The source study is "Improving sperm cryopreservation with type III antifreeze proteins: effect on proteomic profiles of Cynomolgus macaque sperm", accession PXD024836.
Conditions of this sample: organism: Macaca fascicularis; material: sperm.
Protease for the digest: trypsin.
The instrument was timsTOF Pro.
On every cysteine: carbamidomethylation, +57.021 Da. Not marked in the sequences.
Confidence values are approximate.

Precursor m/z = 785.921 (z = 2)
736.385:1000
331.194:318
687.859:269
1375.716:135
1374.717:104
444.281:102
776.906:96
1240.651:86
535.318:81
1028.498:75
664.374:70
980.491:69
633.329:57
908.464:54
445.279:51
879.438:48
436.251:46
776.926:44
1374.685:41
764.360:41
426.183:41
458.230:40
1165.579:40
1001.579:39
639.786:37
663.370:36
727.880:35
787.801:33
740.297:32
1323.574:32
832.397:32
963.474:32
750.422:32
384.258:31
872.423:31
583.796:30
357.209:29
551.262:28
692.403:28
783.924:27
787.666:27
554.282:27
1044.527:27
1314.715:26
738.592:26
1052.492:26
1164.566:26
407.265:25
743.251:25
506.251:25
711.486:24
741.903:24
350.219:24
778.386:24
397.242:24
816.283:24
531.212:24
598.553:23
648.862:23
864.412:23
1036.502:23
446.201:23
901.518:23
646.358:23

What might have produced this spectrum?
* VPPLQQSETFLPSK - very high, 99%

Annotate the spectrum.
y(13)^2 = 736.385, y(3) = 331.194, y(12)^2 = 687.859, y(12) iso1 = 1375.716, y(12) = 1374.717, y(4) = 444.281, b(11) = 1240.651, b(5) = 535.318, b(9) = 980.491, y(8) = 908.464, b(8) = 879.438, PPLQ internal = 436.251, precursor-H2O^2 = 776.926, b(6) = 663.370, y(13)-NH3^2 = 727.880, b(9)-NH3 = 963.474, b(7) = 750.422, y(6) = 692.403, y(10) = 1164.566, b(4) = 407.265, y(9) = 1036.502, b(6)-NH3 = 646.358